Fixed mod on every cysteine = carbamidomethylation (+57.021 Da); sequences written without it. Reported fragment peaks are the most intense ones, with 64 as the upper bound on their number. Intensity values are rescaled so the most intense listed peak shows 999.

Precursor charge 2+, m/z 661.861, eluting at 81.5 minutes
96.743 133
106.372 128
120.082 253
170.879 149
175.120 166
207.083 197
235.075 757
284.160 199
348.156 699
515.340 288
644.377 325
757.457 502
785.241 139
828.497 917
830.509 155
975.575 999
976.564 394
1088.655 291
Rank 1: M(+15.99)SLFALEQVLR - 0.65 / M(+15.99)SIFALEQVLR - 0.35
These differ only by I and L, which have the same mass.
Matched peaks (top candidate):
m/z 175.120: y1
m/z 515.340: y4
m/z 644.377: y5
m/z 757.457: y6
m/z 828.497: y7
m/z 975.575: y8
m/z 1088.655: y9
m/z 235.075: b2
m/z 348.156: b3
m/z 284.160: b3-CH4SO
m/z 207.083: a2
m/z 120.082: immonium F

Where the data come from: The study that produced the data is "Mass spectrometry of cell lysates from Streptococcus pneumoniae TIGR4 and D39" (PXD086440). Organisms in this study: Streptococcus pneumoniae TIGR4 and Streptococcus pneumoniae D39. Filtered lysates separated on Superdex 75 SEC; fractions 4-5 concentrated (10 kDa cutoff), run on 12% SDS-PAGE, Coomassie-stained bands excised and trypsin-digested; LC-MS/MS on Q Exactive HF. The peptides come from proteins digested with trypsin. Measurements were performed with Q Exactive HF as the instrument.